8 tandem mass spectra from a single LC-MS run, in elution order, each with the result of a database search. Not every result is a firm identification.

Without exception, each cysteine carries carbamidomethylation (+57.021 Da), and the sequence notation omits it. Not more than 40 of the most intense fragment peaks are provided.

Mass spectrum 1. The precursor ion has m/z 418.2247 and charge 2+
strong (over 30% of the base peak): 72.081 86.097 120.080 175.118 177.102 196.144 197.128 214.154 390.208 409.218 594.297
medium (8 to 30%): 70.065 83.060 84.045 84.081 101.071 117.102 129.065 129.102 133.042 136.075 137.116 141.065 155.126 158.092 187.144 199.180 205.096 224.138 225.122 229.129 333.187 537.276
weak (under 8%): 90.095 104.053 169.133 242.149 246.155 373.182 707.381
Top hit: QLGFGSAR
Match probability: 99%
Other candidates: none
Monoisotopic mass: 834.4348 Da | Protein: Lysyl oxidase homolog 4 (LOXL4, Q96JB6) | Protein positions: 351-358 | Observed mass: 834.435 Da
Identified fragments: 175.118 y1, 246.155 y2, 333.187 y3, 390.208 y4, 537.276 y5, 594.297 y6, 707.381 y7, 242.149 b2, 158.092 y1-NH3, 229.129 y2-NH3, 373.182 y4-NH3, 224.138 b2-H2O, 225.122 b2-NH3, 101.071 a1, 214.154 a2, 409.218 p-H2O^2+, 177.102 int(GF-CO), 205.096 int(GF), 84.045 Q-NH3 immonium, 86.097 L/I immonium, 120.080 F immonium

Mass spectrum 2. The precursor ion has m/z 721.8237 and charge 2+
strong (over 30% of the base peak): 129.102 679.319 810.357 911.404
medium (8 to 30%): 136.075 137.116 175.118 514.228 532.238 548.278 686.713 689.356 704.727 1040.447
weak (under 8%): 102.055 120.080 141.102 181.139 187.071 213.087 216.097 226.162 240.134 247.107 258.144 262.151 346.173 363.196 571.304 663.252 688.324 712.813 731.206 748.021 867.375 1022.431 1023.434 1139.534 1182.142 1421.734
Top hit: (-17.03)-QYKETMMGQTSR
Match probability: 99%
Other candidates: none
Monoisotopic mass: 1441.6330 Da | Protein: Exostosin-1 (EXT1, Q16394) | Protein positions: 677-688 | Observed mass: 1441.633 Da
Identified fragments: 175.118 y1, 262.151 y2, 363.196 y3, 548.278 y5, 679.319 y6, 810.357 y7, 911.404 y8, 1040.447 y9, 532.238 b4, 346.173 y3-NH3, 1022.431 y9-H2O, 514.228 b4-H2O, 247.107 a2, 712.813 p-H2O^2+, 240.134 int(KE-H2O), 258.144 int(KE), 102.055 E immonium, 136.075 Y immonium, 1023.434 y9-H2O M+1

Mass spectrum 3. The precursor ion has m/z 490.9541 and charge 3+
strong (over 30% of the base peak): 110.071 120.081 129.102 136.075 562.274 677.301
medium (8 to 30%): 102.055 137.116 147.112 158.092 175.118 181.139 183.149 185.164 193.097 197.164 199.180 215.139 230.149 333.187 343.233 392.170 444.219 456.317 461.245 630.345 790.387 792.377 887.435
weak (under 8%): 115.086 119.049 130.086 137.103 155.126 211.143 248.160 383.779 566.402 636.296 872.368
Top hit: KITKIPLN(+0.98)GLGCR
Match probability: 99%
Other candidates: none
Monoisotopic mass: 1469.8388 Da | Protein: Hepatocyte growth factor receptor (MET, P08581) | Protein positions: 509-521 | Observed mass: 1469.840 Da
Identified fragments: 175.118 y1, 392.170 y3, 562.274 y5, 677.301 y6, 790.387 y7, 887.435 y8, 444.219 y8^2+, 343.233 b3, 158.092 y1-NH3, 566.402 b5-H2O, 456.317 int(ITKI)

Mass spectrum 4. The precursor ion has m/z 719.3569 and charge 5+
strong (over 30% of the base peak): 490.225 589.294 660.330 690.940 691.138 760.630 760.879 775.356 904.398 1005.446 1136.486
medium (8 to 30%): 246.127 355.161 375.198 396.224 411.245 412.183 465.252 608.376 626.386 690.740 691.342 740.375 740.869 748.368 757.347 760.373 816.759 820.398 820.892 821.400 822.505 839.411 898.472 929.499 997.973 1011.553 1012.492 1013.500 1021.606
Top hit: AAPGQEPPEHMAELQRNEQEQPLGQWHLSKR with an M+1 precursor
Match probability: 60%
Other candidates: none
Observed mass: 3591.748 Da (M+1 peak)
Identified fragments: 1011.553 y8, 1013.500 y25^3+, 690.740 y29^5+, 748.368 b8, 690.940 y29^5+ M+1, 691.138 y29^5+ M+2, 691.342 y29^5+ M+3

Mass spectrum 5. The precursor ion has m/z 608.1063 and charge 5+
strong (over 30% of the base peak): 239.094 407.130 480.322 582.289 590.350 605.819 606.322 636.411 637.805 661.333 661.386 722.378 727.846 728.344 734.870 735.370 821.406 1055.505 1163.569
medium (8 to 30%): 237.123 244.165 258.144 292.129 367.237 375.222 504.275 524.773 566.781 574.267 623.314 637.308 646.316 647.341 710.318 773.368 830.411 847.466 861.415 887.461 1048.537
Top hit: TMQNVKHPVTGQFLYQDSNWASKVEK with an M+1 precursor
Match probability: 90%
Other candidates: none
Monoisotopic mass: 3034.4971 Da | Protein: Transferrin receptor protein 1 (TFRC, P02786) | Protein positions: 509-534 | Observed mass: 3035.495 Da (M+1 peak)
Identified fragments: 375.222 y3, 590.350 y5, 661.386 y6, 847.466 y7, 1048.537 y9, 524.773 y9^2+, 1163.569 y10, 582.289 y10^2+, 646.316 y11^2+, 727.846 y12^2+, 574.267 b5, 661.333 b12^2+, 734.870 b13^2+, 258.144 y2-H2O, 637.308 y11-H2O^2+, 637.805 y11-NH3^2+, 292.129 int(YQ), 728.344 y12^2+ M+1, 735.370 b13^2+ M+1

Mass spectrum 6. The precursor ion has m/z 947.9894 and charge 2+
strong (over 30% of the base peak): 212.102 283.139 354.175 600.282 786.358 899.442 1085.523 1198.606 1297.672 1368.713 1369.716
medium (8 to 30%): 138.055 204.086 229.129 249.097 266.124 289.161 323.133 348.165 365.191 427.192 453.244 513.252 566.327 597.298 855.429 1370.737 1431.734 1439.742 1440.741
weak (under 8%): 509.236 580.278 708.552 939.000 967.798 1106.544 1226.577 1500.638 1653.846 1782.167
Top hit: VGSPNAAVLWLWSSHNR with an M+1 precursor
Match probability: 90%
Other candidates: none
Monoisotopic mass: 1892.9646 Da | Protein: Sulfhydryl oxidase 1 (QSOX1, O00391) | Protein positions: 467-483 | Observed mass: 1893.964 Da (M+1 peak)
Identified fragments: 289.161 y2, 513.252 y4, 600.282 y5, 786.358 y6, 899.442 y7, 1085.523 y8, 1198.606 y9, 1297.672 y10, 1368.713 y11, 1439.742 y12, 597.298 b7, 509.236 b6-NH3, 212.102 int(PN), 283.139 int(PNA), 354.175 int(PNAA), 453.244 int(PNAAV), 566.327 int(PNAAVL), 1369.716 y11 M+1, 1440.741 y12 M+1

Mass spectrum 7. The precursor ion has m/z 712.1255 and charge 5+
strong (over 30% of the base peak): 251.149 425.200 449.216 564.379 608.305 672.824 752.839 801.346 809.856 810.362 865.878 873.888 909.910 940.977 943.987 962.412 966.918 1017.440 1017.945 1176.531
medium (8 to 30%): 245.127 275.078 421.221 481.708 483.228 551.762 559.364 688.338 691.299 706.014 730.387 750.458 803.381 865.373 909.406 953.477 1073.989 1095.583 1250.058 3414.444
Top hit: KQGCTLNCPFGFLTDAQNCEICECRPRPK
Match probability: 90%
Other candidates: none
Monoisotopic mass: 3555.5938 Da | Protein: Cysteine-rich motor neuron 1 protein (CRIM1, Q9NZV1) | Protein positions: 509-537 | Observed mass: 3555.591 Da
Identified fragments: 551.762 y8^2+, 608.305 y9^2+, 672.824 y10^2+, 752.839 y11^2+, 809.856 y12^2+, 873.888 y13^2+, 909.406 y14^2+, 966.918 y15^2+, 1017.440 y16^2+, 1073.989 y17^2+, 688.338 b6, 962.412 b8, 481.708 b8^2+, 801.346 y12-NH3^2+, 865.373 y13-NH3^2+, 1017.945 b18-H2O^2+, 245.127 int(PF), 275.078 int(NC), 449.216 int(PFGF), 810.362 y12^2+ M+1, 909.910 y14^2+ M+1

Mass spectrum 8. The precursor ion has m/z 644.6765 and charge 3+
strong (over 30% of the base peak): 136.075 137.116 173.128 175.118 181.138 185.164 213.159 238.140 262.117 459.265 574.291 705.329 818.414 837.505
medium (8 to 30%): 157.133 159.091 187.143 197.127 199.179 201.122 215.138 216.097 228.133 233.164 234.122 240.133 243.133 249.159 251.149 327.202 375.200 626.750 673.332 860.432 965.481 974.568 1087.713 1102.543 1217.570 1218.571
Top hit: VLNFLKDHFLMDGQVR
Match probability: 99%
Other candidates: none
Monoisotopic mass: 1931.0087 Da | Protein: Semaphorin-4B (SEMA4B, Q9NPR2) | Protein positions: 419-434 | Observed mass: 1931.008 Da
Identified fragments: 175.118 y1, 459.265 y4, 574.291 y5, 705.329 y6, 818.414 y7, 965.481 y8, 1102.543 y9, 1217.570 y10, 673.332 y11^2+, 860.432 y14^2+, 213.159 b2, 327.202 b3, 185.164 a2, 228.133 int(LN), 234.122 int(NF-CO), 262.117 int(NF), 375.200 int(LNF), 1218.571 y10 M+1

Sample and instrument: Derived from Homo sapiens. Conditions of this sample: strain: MDA-MB-231; material: conditioned medium (secretome); method: SILAC, Q Exactive. Enzyme used for proteolysis: trypsin. Fragmentation by HCD.